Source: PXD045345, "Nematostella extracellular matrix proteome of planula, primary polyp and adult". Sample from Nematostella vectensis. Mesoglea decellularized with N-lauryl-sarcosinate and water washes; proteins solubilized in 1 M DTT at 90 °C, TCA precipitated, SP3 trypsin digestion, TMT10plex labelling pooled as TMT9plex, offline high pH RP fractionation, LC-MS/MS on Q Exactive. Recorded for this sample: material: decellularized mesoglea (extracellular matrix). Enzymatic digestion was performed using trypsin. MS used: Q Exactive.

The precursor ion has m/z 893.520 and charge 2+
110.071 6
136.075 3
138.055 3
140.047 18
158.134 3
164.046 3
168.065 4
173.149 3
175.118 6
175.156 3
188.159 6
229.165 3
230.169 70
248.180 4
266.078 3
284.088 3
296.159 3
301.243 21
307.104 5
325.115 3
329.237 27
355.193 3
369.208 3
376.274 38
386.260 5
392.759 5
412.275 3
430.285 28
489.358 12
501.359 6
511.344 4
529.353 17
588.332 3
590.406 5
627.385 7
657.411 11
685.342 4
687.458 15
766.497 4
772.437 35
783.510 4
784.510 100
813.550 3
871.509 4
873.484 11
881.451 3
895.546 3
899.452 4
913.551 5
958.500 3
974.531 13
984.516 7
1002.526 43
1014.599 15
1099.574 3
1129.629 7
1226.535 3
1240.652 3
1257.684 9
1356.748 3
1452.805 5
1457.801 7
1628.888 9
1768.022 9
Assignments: 784.510 [y5], 230.169 [cleaved tag], 1002.526 [b7], 376.274 [y1], 772.437 [b5], 430.285 [b2], 329.237 [b1], 301.243 [a1], 529.353 [b3], 1014.599 [y7], 687.458 [y4], 974.531 [a7], 489.358 [y2], 657.411 [b4], 873.484 [b6], 1257.684 [y9], 984.516 [b7-H2O], 1129.629 [y8], 1457.801 [y11], 501.359 [a3], 590.406 [y3], 913.551 [y6], 511.344 [b3-H2O], 766.497 [y5-H2O], 895.546 [y6-H2O], 1356.748 [y10], 1240.652 [y9-NH3], 1099.574 [b8], 412.275 [b2-H2O], 296.159 [internal PPT]
Suggested sequence: (tmt)-VTVQDTEPPTLK(tmt)
Estimated probability: 99%
Mods: a TMT 6/10/11-plex tag on the N-terminus and a TMT 6/10/11-plex tag on K12 | Monoisotopic mass: 1785.0290 Da | Bond coverage: 11 of 11 | Protein: Sushi, von Willebrand factor type A, EGF and pentraxin domain-containing protein 1 (NEMVEDRAFT_v1g79796, A7RFK1) | Protein positions: 575-586 | Residues whose order the peaks leave open: none